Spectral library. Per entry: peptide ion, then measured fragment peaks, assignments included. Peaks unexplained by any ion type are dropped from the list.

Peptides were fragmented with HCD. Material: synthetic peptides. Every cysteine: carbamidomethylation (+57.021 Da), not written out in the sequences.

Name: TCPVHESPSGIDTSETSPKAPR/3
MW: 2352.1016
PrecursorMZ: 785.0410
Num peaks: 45
110.072 334 imm H
171.075 163 internal TS-18
175.118 154 y1
185.091 131 internal SP
189.086 174 internal TS
199.071 104 internal ES-18
217.081 224 internal ES
226.154 168 internal PK
234.089 215 a2
255.143 123 y2-17
262.086 691 b2
267.109 325 internal HE
272.171 381 y2
284.681 302 y5^2+
328.198 199 y6^2+
334.188 218 internal PVH
343.207 289 y3
354.139 138 internal HES
378.723 146 y7^2+
463.228 163 internal PVHE
470.224 160 internal PSGID
471.305 102 y4
486.757 131 y9^2+
537.282 192 y10^2+
550.263 290 internal PVHES
568.357 999 y5
595.267 231 b5
655.389 614 y6
724.314 262 b6
756.437 867 y7
771.893 216 y15^2+
793.328 105 b7-18
811.339 276 b7
815.411 209 y16^2+
885.476 481 y8
948.458 181 y18^2+
972.510 692 y9
1052.441 311 b10
1073.557 540 y10
1165.523 109 b11
1171.562 135 y11-17
1188.585 621 y11
1358.675 123 y13
1445.715 104 y14
1542.769 155 y15
Confidence in the match: 99%